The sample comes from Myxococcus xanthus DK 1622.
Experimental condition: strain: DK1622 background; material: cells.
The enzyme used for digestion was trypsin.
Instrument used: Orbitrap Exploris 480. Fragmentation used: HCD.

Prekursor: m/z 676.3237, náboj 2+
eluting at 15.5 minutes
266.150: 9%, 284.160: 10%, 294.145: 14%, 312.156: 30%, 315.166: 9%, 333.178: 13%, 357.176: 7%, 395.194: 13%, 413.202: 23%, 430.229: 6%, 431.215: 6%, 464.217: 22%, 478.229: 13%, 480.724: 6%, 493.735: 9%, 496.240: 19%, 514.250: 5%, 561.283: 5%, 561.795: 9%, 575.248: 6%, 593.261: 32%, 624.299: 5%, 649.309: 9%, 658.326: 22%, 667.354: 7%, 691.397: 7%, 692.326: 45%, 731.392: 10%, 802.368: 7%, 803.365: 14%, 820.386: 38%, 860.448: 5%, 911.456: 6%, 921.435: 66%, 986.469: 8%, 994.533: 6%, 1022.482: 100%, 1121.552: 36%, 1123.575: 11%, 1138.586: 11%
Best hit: ETVTTQVEMEGK, near certain
Modified residues: none | Monoisotopic mass: 1350.6337 Da | Precursor error: -0.6 ppm | Explained intensity: 69% | Backbone bonds with an ion: 8 of 11 | Species: Myxococcus xanthus | Precursor neutral mass: 1350.633 Da
Fragment annotation: 312.156: b3-H2O, 315.166: y3-H2O, 333.178: y3, 357.176: int(QVE), 413.202: b4-H2O, 430.229: int(VTTQ), 431.215: b4, 464.217: y4, 514.250: b5-H2O, 561.283: y10 2+, 575.248: y5-H2O, 593.261: y5, 692.326: y6, 802.368: y7-H2O, 803.365: y7-NH3, 820.386: y7, 921.435: y8, 1022.482: y9, 1121.552: y10